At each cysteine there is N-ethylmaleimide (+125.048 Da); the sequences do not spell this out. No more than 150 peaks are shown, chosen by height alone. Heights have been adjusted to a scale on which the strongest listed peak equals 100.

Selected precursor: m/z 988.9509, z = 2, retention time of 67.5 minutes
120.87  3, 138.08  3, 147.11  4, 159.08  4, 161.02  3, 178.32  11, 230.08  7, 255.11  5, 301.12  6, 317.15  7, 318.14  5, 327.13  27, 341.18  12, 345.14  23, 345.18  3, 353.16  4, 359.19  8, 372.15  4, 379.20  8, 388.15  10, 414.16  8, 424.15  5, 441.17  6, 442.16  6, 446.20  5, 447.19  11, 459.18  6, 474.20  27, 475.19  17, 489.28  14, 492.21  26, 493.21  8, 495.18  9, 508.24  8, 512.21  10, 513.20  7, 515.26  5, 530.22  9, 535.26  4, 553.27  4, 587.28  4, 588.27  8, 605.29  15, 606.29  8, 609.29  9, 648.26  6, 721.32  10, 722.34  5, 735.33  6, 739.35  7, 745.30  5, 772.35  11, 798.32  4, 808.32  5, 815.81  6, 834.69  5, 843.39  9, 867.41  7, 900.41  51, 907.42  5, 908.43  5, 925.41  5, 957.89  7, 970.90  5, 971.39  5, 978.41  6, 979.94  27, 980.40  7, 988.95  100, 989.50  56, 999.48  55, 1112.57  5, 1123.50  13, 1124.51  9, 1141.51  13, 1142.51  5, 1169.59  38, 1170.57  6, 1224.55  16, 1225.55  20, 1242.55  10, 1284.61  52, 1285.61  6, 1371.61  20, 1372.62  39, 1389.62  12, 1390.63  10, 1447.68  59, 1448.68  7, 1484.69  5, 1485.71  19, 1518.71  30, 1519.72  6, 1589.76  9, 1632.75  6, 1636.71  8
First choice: GTNDAAYDGIVGAYTETMK, near certain
PTMs: none
Monoisotopic mass: 1975.8833 Da
Mass error: +2.0 ppm
Bond coverage: 15 of 18
Precursor neutral mass: 1975.887 Da
Order taken from the database: G1-T2, N3-D4, T17-M18
Assigned peaks:
- 988.95: prec++
- 1447.68: y13
- 999.48: y9
- 1284.61: y12
- 900.41: y8
- 1169.59: y11
- 1518.71: y14
- 979.94: prec-H2O++
- 772.35: y6
- 512.21: b6-H2O
- 388.15: b4
- 609.29: y5
- 530.22: b6
- 843.39: y7
- 1589.76: y15
- 508.24: y4
- 379.20: y3
- 1448.68: y13 iso1
- 230.08: int(ND)
- 513.20: b6-NH3
- 442.16: b5-NH3
- 1285.61: y12 iso1
- 301.12: int(NDA)
- 441.17: b5-H2O
- 459.18: b5
- 1519.72: y14 iso1
- 978.41: b10
- 808.32: b8
- 1112.57: y10
- 255.11: b3-H2O
- 159.08: b2
- 147.11: y1

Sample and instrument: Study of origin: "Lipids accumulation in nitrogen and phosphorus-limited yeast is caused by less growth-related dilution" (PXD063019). The study covers Yarrowia lipolytica and Rhodotorula toruloides. Conditions of this sample: strain: IFO0880; material: cells; method: label-free data-dependent acquisition, Orbitrap Fusion Lumos. Cleavage enzyme: trypsin. Fragmentation mode: HCD.